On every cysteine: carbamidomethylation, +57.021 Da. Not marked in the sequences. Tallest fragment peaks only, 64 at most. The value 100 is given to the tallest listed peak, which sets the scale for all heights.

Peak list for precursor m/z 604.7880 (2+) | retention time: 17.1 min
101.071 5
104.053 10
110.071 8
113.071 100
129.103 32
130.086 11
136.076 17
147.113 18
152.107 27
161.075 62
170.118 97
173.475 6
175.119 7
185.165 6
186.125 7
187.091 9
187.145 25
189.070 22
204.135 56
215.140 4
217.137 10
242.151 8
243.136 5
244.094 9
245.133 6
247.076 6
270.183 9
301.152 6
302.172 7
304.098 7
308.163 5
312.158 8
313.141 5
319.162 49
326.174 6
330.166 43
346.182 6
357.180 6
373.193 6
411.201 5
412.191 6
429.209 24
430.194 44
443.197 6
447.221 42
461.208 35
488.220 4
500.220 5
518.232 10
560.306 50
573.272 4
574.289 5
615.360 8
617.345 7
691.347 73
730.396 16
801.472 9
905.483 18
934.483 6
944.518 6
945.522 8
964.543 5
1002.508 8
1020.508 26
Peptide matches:
#1 GMDK[hydroxyisobutyryl]MIQDGK | probable
Chemical formula: C49H85N13O18S2; Intensity explained: 62%; Cleavages seen: 8 of 9; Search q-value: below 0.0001; Source protein: T-complex protein 1 subunit delta (Cct4, P80315); Residues: 56-65; Taxon: Mus musculus; Measured neutral mass: 1207.561 Da; Residues whose order the peaks leave open: G1-M2
Explained peaks: 147.113 = y1+, 204.135 = y2+, 319.162 = y3+, 447.221 = y4+, 560.306 = y5+, 691.347 = y6+, 346.182 = y6++, 905.483 = y7+, 1020.508 = y8+, 189.070 = b2+, 304.098 = b3+, 518.232 = b4+, 129.103 = y1-H2O+, 130.086 = y1-NH3+, 186.125 = y2-H2O+, 301.152 = y3-H2O+, 429.209 = y4-H2O+, 430.194 = y4-NH3+, 500.220 = b4-H2O+, 161.075 = a2+, 217.137 = int(MI-CO), 242.151 = int(IQ), 244.094 = int(QD), 245.133 = int(MI), 247.076 = int(MD), 302.172 = int(DK[hydroxyisobutyryl]-CO), 330.166 = int(DK[hydroxyisobutyryl]), 357.180 = int(IQD), 373.193 = int(MIQ), 461.208 = int(MDK[hydroxyisobutyryl]), 488.220 = int(MIQD), 574.289 = int(DK[hydroxyisobutyryl]MI), 101.071 = Q immonium, 104.053 = M immonium

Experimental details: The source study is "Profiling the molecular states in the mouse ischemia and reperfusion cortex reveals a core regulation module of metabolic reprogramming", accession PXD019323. The sample under study is from Mus musculus. Proteins were subjected to digestion with trypsin. Instrument: Q Exactive Plus (fragmentation by HCD).